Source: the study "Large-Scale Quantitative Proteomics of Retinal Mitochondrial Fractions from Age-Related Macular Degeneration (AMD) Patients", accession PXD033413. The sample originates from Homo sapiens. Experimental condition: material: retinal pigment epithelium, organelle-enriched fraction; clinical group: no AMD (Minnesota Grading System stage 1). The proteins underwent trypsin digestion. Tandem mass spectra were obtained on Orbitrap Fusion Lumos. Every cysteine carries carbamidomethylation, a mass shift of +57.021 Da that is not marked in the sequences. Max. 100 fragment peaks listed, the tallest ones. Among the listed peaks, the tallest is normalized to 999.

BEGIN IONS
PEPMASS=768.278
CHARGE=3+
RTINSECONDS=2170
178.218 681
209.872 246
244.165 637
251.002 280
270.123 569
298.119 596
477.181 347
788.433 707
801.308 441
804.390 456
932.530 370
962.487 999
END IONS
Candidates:
#1 [Gln->pyro-Glu]-QWECDGENDCHDQSDEAPK 60%
Peak labels:
- y2, 244.165
- y14^2+, 801.308
- b2, 298.119
- a2, 270.123